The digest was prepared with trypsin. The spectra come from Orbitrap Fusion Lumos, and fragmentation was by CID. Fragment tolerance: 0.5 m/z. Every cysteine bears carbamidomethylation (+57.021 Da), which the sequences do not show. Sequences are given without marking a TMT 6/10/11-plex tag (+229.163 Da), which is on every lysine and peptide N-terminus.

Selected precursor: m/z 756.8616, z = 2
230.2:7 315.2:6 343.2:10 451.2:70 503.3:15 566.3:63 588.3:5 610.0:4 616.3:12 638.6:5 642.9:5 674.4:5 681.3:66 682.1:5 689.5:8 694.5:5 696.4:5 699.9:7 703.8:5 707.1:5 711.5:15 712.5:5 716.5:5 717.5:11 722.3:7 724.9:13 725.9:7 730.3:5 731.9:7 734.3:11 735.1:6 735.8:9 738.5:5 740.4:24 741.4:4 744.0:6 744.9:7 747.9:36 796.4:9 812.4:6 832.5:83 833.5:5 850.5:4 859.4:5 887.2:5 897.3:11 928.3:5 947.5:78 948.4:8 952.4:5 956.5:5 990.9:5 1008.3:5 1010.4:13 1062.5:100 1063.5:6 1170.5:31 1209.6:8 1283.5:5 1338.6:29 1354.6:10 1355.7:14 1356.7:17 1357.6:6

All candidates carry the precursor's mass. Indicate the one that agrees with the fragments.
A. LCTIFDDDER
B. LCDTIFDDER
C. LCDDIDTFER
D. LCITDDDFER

Select D (LCITDDDFER).

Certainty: 99%
Marked peaks: 315.2 (a1), 343.2 (b1), 451.2 (y3), 503.3 (b2), 566.3 (y4), 588.3 (a3), 616.3 (b3), 681.3 (y5), 682.1 (y5 iso1), 689.5 (a4), 717.5 (b4), 747.9 (parent-H2O²⁺), 796.4 (y6), 832.5 (b5), 833.5 (b5 iso1), 897.3 (y7), 947.5 (b6), 948.4 (b6 iso1), 1010.4 (y8), 1062.5 (b7), 1063.5 (b7 iso1), 1170.5 (y9), 1209.6 (b8), 1338.6 (b9)